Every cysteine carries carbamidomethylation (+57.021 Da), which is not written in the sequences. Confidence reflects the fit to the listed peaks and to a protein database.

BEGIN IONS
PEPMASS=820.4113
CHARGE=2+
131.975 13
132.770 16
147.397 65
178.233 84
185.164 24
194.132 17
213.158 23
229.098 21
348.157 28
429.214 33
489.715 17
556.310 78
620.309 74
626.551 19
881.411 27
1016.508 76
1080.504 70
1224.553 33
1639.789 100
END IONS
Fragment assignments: 556.310 (y5-CH4SO), 620.309 (y5), 1080.504 (y9), 429.214 (b4-H2O), 348.157 (int(LM[Oxidation]S)), 881.411 (y7), 185.164 (a2), 213.158 (b2)
Proposed sequence: VLM[Oxidation]SIAQNFPM[Oxidation]QTK
Est. probability: 90%
Molecular formula: C71H118N18O22S2 | Monoisotopic mass: 1638.8110 Da | Error: -1.8 ppm | Source protein: UDP-glucose:glycoprotein glucosyltransferase (LOC113492729, A0A7E5VCZ8) | Neutral mass: 1638.808 Da | Order not shown by the fragments: V1-L2, M3-I5, A6-Q7, N8-F9, P10-K14

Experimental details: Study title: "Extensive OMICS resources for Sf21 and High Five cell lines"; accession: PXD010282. The study's record names Spodoptera frugiperda and Trichoplusia ni. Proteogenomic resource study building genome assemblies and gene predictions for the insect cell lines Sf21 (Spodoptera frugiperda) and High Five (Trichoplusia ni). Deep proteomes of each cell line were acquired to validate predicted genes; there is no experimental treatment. Sample conditions: strain: High Five; material: cells; extract: tryptic peptides, high pH reversed-phase prefractionated; method: MaxQuant Andromeda peak list, HCD FTMS. The digestion used trypsin. Note that fragments of known charge are reported as if singly charged.